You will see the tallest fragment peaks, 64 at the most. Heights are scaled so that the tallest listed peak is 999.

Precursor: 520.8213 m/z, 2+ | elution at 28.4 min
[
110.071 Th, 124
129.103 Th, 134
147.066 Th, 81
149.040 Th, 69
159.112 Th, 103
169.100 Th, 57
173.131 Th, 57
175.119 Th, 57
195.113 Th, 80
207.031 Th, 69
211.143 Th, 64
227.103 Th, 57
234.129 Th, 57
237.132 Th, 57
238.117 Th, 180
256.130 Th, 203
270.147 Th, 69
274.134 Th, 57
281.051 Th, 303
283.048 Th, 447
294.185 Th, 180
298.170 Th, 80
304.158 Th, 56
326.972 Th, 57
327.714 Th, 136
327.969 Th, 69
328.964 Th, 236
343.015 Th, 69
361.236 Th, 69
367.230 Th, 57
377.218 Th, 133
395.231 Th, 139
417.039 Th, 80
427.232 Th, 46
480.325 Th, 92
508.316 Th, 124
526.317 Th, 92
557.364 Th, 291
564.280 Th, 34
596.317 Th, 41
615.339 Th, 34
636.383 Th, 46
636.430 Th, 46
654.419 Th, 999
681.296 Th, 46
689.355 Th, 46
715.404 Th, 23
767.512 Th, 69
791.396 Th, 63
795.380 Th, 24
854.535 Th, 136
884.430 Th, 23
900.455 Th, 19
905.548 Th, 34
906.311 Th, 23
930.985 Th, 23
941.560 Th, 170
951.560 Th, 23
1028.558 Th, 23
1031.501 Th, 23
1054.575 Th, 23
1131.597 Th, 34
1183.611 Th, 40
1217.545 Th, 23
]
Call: VSSLPPVTLK, 99%
Modifications: none
Molecular formula: C48H85N11O14
Explained intensity: 40%
Bonds covered: 5 of 9
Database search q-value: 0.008
Species: Oryctolagus cuniculus
Order not fixed by the main ion series: P6-K10
Matched peaks: 129.10 y1-H2O+ | 159.11 a2+ | 169.10 b2-H2O+ | 256.13 b3-H2O+ | 327.71 y6++ | 395.23 int. SLPP | 508.32 int. PPVTL | 557.36 y5+ | 654.42 y6+ | 767.51 y7+ | 854.54 y8+ | 941.56 y9+

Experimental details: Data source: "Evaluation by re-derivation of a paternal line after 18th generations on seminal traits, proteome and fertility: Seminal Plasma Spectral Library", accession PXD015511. Source species: Oryctolagus cuniculus. The study asks whether 18 generations of selection for daily weight gain in a paternal rabbit line changed semen traits, the seminal plasma and sperm proteome, and fertility, by comparing two groups re-derived from vitrified embryos. These runs form a spectral library: a pool of seminal plasma from both groups, split into gel slices and run in data-dependent mode to support later SWATH quantification. enzyme=trypsin. The measurements were made on TripleTOF 5600.